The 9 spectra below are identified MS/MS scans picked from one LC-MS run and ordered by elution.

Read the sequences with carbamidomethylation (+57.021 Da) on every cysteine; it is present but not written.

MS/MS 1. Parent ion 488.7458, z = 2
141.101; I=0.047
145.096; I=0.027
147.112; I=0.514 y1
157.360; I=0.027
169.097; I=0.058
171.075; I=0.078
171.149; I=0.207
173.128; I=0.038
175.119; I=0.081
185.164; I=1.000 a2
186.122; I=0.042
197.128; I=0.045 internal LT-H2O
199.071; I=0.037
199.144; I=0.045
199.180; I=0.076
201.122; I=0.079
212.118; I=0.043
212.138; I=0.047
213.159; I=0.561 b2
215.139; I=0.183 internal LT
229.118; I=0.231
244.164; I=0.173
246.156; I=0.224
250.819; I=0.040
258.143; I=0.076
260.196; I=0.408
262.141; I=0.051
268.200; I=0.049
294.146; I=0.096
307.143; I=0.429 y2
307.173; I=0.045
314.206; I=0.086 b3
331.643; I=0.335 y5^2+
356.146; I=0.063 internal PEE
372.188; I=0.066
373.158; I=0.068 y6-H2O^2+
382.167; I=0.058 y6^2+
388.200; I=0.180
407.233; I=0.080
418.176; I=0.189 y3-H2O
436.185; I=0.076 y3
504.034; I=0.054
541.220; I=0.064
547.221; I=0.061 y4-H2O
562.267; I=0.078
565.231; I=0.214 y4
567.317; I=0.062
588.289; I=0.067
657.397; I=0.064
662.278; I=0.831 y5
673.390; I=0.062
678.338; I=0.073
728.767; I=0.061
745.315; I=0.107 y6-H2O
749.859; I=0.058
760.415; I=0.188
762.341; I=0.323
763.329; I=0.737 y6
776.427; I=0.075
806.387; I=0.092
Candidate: VLTPEECK at M+1 [0.99]
Cleavages seen: 6 of 7

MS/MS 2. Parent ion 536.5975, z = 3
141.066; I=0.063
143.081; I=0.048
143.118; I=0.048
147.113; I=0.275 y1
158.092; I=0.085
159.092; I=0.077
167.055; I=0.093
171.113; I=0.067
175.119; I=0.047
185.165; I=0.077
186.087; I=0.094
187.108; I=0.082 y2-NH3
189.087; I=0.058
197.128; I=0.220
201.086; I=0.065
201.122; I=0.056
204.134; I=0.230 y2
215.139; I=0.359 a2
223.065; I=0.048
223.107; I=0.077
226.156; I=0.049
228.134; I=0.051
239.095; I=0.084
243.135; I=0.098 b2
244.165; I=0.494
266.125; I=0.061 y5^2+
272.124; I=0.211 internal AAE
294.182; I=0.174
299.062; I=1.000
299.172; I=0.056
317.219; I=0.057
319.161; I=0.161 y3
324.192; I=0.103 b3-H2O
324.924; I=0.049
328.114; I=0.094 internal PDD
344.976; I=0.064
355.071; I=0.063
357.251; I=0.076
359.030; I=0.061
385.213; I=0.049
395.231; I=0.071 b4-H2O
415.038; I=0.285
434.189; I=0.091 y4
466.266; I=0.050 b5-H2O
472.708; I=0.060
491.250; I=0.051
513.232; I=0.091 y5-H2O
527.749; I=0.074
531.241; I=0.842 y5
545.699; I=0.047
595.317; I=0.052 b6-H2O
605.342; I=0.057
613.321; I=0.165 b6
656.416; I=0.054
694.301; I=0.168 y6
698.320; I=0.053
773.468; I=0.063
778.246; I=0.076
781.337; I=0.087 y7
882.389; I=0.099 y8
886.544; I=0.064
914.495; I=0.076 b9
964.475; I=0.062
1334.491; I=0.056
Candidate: ELVAAEITSYPDDGK [0.99]
Error: -1.2 ppm
Cleavages seen: 10 of 14

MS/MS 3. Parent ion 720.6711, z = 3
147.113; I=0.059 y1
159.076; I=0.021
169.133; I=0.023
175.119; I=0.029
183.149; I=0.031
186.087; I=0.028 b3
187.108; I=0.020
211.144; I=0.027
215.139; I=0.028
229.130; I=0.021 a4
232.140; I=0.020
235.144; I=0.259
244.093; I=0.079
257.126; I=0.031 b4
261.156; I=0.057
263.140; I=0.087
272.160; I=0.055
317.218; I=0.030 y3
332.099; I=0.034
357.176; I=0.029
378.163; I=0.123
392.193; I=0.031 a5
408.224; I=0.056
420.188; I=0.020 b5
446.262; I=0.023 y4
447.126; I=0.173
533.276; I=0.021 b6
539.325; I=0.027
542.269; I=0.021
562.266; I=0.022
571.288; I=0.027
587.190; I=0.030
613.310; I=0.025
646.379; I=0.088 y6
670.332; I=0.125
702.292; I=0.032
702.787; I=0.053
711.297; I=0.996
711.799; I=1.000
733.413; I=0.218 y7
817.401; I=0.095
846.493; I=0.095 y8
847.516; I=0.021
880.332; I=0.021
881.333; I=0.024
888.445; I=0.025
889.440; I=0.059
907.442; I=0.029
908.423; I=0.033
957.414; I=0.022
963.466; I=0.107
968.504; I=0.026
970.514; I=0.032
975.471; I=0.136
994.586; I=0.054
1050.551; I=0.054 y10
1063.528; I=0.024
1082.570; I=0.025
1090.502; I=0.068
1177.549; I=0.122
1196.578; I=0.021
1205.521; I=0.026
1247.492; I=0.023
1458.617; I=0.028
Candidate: GAGAYICGEETGM[Oxidation]ISSLEGLK at M+1 [0.90]
Cleavages seen: 11 of 20

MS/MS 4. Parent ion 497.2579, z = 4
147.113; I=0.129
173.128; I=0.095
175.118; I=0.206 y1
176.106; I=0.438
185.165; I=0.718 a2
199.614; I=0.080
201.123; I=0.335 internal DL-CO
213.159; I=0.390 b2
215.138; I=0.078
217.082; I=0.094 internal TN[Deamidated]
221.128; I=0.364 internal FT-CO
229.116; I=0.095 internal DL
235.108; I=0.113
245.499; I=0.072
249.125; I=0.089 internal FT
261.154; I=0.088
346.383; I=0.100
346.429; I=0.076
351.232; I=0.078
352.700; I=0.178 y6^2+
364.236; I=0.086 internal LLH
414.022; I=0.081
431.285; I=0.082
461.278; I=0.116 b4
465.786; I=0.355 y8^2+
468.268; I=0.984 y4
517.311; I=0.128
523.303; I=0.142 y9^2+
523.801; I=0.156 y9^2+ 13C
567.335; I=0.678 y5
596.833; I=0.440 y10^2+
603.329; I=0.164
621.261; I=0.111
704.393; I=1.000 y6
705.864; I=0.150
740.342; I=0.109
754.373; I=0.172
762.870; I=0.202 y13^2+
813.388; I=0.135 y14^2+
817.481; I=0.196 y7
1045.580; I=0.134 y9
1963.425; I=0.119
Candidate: IVFTN[Deamidated]GCFDLLHVGHVR at M+1 [0.90]
Cleavages seen: 11 of 16

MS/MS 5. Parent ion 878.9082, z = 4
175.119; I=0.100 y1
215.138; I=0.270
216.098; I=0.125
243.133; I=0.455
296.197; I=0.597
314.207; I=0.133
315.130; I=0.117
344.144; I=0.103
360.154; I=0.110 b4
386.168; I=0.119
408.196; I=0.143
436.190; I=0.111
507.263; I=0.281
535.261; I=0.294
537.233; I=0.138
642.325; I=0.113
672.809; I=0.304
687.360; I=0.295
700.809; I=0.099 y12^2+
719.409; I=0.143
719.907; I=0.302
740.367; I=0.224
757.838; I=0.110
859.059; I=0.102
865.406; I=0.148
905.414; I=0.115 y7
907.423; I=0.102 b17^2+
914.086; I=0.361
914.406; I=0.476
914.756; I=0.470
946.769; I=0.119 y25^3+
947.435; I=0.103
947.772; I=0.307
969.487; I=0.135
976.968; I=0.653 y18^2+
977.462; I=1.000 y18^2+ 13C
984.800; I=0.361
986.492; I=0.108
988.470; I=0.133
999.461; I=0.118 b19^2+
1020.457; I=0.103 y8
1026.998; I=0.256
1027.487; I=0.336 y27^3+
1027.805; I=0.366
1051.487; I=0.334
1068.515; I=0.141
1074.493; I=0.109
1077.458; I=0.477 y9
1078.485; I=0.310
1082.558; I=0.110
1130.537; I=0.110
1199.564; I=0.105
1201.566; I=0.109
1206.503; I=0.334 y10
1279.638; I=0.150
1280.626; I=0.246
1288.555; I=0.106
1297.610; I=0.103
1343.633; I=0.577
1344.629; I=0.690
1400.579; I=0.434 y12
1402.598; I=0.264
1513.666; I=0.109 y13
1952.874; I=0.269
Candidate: GSNTAELVFQDCHVPASALIGHEGDSMLHMMR at M+2 [0.90]
Cleavages seen: 12 of 31

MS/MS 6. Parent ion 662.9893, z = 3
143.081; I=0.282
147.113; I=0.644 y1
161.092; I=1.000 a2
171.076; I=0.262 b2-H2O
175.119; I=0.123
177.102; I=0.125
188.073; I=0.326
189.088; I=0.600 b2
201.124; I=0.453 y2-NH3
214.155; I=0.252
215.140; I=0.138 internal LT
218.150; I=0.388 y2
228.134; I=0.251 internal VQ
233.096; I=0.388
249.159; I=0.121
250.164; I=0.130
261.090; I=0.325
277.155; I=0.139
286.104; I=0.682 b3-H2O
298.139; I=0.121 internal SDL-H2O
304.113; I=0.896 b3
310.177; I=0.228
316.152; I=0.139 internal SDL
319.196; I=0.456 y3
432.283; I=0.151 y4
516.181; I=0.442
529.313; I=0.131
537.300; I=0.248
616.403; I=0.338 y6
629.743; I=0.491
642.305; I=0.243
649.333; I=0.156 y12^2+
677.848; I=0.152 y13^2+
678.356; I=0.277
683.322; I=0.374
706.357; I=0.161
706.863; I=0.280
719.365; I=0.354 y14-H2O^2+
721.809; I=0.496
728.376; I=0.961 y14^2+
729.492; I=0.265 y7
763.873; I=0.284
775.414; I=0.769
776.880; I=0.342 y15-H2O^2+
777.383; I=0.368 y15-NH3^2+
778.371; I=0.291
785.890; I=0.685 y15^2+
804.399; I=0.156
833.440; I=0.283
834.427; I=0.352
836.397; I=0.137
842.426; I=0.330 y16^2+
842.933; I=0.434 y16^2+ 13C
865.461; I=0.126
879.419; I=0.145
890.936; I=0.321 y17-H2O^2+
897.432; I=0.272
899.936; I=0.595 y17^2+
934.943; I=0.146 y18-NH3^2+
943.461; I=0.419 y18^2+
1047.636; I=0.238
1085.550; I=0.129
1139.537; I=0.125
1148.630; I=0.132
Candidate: TSDLDTGSSEVQIALLTAK, carrying a calcium ion in place of two protons (+37.947 Da) at an undetermined site [0.90]

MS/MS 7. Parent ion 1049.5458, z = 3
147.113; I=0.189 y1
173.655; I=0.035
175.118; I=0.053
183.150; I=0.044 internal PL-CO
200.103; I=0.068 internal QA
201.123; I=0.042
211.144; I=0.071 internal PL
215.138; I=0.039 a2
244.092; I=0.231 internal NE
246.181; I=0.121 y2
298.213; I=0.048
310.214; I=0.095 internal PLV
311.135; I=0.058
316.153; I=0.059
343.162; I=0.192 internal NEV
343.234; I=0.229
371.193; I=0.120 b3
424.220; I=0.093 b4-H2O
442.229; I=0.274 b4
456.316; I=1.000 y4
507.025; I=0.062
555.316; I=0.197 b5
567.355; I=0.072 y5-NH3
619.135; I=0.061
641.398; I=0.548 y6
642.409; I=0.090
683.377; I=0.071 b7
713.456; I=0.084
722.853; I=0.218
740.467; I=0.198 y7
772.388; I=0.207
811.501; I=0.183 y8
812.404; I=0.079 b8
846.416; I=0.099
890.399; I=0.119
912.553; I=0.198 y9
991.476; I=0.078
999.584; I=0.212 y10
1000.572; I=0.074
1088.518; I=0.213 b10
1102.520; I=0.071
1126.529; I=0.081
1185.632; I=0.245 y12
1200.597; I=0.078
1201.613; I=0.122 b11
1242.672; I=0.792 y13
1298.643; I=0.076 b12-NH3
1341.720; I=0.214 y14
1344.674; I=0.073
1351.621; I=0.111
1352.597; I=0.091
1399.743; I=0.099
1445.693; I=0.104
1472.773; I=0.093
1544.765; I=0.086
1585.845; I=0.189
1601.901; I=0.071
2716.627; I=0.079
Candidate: LEQALGAEFEINEVLM[Oxidation]VGGESTAVGQPLVK at M+2 [0.99]
Cleavages seen: 18 of 29

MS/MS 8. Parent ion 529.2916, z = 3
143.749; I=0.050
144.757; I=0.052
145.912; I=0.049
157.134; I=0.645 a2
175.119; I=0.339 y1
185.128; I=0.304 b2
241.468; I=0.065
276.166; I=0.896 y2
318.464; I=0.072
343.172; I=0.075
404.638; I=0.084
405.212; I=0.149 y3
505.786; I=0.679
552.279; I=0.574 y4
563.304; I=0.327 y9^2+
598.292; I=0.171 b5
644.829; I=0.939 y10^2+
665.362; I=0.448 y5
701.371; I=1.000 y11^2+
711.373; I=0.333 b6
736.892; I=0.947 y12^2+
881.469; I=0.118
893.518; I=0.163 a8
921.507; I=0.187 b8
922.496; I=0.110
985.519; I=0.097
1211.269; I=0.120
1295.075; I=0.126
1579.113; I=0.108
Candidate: LAIYDIPLLFETR, carrying a sodium ion in place of a proton (+21.982 Da) at an undetermined site [0.90]

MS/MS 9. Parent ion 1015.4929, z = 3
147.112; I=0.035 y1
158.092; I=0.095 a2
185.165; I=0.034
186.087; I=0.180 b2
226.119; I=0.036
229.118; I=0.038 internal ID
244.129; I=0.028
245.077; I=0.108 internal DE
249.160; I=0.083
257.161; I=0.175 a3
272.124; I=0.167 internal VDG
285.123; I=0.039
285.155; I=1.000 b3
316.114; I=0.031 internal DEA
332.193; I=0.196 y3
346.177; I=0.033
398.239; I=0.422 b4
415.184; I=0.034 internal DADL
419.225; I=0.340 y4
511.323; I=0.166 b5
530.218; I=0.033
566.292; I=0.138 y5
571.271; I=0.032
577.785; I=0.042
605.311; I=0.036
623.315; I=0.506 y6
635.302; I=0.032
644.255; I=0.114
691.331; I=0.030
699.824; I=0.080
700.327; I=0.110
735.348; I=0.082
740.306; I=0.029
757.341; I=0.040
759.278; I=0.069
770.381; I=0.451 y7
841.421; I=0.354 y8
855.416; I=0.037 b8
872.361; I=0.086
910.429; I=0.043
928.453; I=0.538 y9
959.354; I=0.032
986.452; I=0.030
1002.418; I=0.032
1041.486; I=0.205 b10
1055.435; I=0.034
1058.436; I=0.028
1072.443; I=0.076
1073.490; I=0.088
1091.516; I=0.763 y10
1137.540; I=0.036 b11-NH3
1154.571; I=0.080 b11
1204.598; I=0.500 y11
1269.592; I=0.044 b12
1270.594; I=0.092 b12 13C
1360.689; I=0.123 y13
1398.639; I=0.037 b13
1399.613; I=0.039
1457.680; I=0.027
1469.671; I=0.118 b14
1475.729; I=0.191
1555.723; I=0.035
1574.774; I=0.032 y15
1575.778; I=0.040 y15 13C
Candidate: NAVIIDNDADLDEAVDGVIYSAFGFSGQK at M+1 [0.90] / NAVIIDNDADLDEAVDGVLYSAFGFSGQK at M+1 [0.05]
Cleavages seen: 21 of 28

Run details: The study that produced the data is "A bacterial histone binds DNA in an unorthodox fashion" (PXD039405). Conditions of this sample: organism: Bdellovibrio bacteriovorus; material: cells; extract: whole cell extract; method: Q Exactive, HCD, 120 min gradient. Cleaved with trypsin. Ion dissociation was performed by HCD.